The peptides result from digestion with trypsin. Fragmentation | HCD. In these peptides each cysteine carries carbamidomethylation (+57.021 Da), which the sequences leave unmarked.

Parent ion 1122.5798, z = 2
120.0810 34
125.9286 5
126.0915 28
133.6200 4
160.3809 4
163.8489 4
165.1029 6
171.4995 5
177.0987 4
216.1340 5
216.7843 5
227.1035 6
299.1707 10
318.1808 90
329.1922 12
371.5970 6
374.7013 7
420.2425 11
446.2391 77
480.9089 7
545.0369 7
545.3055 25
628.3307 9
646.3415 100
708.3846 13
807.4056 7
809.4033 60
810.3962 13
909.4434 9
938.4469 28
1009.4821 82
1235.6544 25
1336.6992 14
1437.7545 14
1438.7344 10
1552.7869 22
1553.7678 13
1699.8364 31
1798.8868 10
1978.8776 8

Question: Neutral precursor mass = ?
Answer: It comes to 2243.145 Da, via (m/z − 1.00728) × 2.

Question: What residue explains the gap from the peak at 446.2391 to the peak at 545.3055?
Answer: They sit 99.0664 apart, and that matches valine (V) (residue mass 99.0684).

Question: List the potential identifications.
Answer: (ac)-FKQVFDTTLLAEYPESSVK (prob. 98%)

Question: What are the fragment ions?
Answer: {"646.3415": "y6", "318.1808": "b2", "1009.4821": "b8", "446.2391": "b3", "809.4033": "y7", "120.0810": "imm(F)", "1699.8364": "y15", "938.4469": "y8", "545.3055": "b4", "1235.6544": "b10", "1552.7869": "y14", "1437.7545": "y13", "1336.6992": "y12", "420.2425": "y4", "1798.8868": "y16", "628.3307": "y6-H2O", "807.4056": "b6", "227.1035": "int(PE)"}

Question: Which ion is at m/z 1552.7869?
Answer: The peak at m/z 1552.7869 is assigned to y14, which represents the last 14 residues (DTTLLAEYPESSVK), charge 1+.

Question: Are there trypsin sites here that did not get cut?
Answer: 1 skipped, after K2.

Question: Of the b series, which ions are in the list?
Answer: b2, b3, b4, b6, b8 and b10.